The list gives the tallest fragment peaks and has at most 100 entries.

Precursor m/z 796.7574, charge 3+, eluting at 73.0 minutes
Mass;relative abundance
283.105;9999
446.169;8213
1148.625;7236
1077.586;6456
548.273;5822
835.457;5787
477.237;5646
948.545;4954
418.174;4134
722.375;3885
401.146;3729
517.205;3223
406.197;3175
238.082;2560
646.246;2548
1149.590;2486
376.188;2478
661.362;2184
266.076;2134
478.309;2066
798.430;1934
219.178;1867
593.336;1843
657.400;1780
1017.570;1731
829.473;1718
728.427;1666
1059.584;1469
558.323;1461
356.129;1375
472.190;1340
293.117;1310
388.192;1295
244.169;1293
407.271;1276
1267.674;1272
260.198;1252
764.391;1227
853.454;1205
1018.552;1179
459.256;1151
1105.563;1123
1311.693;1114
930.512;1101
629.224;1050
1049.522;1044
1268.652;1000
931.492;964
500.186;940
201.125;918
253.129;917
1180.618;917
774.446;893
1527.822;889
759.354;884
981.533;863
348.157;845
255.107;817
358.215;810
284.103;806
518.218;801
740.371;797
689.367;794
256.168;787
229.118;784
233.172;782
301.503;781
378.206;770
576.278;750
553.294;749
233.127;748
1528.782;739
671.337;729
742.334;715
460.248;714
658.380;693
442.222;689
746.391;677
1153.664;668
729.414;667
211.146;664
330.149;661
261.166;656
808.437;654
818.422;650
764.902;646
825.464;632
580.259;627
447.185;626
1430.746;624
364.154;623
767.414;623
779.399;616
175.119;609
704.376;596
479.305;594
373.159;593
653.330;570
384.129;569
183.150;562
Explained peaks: 244.17 is y2, 358.22 is y3, 459.26 is y4, 558.32 is y5, 657.40 is y6, 728.43 is y7, 829.47 is y8, 930.51 is y9, 1017.57 is y10, 1180.62 is y11, 1267.67 is y12, 764.39 is y14++, 293.12 is b2, 406.20 is b3, 477.24 is b4, 548.27 is b5, 661.36 is b6, 774.45 is b7, 442.22 is y4-NH3, 388.19 is b3-H2O, 378.21 is a3, 256.17 is int IAA, 330.15 is int SPY-H2O, 348.16 is int SPY
Top candidate: (fo)-YTIAALLSPYSYSTTAVVTNPK 90%
Theoretical neutral mass: 2387.2260 Da | Precursor error: +10.2 ppm | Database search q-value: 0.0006 | From protein: Transthyretin (TTR, P02766) | Location: 125-146 | Stretches of unproven order: Y1-T2, P9-Y10, P21-K22

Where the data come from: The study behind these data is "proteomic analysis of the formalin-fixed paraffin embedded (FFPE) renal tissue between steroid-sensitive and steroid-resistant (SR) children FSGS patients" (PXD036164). Source species: Homo sapiens. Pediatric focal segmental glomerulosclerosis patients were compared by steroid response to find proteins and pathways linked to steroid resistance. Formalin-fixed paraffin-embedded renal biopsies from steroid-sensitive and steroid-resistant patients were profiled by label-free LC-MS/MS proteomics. Peptides were produced with trypsin as the protease. Instrument: Q Exactive HF (fragmentation by HCD).